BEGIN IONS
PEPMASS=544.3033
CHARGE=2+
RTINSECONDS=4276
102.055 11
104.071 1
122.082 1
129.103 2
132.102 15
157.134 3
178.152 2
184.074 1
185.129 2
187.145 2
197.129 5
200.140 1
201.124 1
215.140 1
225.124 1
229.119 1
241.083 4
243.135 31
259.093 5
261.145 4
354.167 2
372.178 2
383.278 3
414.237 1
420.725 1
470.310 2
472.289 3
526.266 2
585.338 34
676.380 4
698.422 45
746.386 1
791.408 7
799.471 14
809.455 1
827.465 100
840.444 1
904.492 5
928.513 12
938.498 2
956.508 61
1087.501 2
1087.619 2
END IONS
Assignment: RLLSDLEEL
Confidence in the match: 0.95
Modified residues: none
Elemental formula: C47H82N12O17
Theoretical neutral mass: 1086.5921 Da
Mass error: -0.0 ppm
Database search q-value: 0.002
Protein's organism: Homo sapiens
Measured neutral mass: 1086.592 Da
Fragment annotation:
b7	827.465
b8	956.508
b6	698.422
b5	585.338
y2-H2O	243.135
y1	132.102
a7	799.471
a8	928.513
imm E	102.055
EE internal	259.093
y2	261.145
EE-H2O internal	241.083
b3	383.278
y3-H2O	372.178
b4	470.310
b8-H2O	938.498
b7 2+	414.237
LS internal	201.124
b7-H2O	809.455
DL internal	229.119

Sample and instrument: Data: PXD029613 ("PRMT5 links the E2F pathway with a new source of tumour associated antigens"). The biological source of the sample is Homo sapiens. Experimental condition: strain: HCT116; material: colon cancer cells. No digest: the peptides were measured without adding a protease. The experiment used Orbitrap Fusion Lumos as its mass spectrometer.